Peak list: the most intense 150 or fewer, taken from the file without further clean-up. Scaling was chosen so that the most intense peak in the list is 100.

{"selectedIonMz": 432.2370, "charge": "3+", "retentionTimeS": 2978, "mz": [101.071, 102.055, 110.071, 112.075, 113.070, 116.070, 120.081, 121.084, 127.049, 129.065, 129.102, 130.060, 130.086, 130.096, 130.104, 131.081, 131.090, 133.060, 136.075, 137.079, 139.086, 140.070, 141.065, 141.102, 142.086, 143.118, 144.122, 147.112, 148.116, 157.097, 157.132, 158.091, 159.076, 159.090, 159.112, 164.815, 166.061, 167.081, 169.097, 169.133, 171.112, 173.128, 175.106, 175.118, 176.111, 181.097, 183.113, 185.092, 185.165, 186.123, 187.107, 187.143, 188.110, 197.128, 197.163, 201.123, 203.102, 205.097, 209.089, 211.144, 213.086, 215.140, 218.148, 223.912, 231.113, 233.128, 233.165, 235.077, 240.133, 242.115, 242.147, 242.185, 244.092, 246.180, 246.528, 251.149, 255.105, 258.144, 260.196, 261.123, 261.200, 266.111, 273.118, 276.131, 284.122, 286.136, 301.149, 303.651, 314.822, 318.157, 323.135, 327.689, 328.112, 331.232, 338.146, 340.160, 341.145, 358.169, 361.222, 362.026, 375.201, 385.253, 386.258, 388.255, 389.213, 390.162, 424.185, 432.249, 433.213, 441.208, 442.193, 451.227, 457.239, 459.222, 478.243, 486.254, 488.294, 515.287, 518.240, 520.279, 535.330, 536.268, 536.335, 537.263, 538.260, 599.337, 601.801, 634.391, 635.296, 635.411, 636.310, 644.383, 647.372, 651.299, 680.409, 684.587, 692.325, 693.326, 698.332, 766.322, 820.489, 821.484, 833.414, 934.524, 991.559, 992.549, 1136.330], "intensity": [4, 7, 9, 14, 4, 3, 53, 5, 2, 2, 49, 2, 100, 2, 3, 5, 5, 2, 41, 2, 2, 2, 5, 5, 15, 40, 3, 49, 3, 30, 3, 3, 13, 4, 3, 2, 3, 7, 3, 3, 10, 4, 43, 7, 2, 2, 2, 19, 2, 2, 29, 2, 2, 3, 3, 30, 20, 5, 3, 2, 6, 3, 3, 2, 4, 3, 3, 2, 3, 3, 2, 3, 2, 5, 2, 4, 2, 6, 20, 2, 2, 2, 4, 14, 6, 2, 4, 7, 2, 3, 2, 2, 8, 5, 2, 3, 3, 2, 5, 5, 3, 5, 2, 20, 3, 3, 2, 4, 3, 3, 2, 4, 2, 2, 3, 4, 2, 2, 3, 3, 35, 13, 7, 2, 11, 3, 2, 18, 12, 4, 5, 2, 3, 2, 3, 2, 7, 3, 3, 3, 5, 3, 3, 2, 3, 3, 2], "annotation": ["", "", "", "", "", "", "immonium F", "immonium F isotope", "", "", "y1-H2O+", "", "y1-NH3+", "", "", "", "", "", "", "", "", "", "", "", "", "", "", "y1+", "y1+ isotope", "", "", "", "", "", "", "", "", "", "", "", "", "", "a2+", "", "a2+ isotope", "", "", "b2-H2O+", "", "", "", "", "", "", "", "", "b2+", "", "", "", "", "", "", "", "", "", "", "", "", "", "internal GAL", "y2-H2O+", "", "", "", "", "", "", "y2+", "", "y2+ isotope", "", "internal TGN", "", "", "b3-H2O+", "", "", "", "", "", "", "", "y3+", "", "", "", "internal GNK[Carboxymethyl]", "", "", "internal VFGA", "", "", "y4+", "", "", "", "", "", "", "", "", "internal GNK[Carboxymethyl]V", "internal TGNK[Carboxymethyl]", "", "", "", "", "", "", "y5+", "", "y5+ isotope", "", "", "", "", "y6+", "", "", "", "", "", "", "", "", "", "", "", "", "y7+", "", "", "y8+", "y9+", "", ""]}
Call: TTTGNK[Carboxymethyl]VFGALK (0.75)
Measured neutral mass: 1293.689 Da

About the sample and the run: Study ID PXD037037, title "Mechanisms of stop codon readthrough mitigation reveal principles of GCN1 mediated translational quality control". Organisms in this study: Caenorhabditis elegans and Homo sapiens. Digestion of the proteins employed trypsin. Mass spectrometer Q Exactive HF, fragmentation HCD.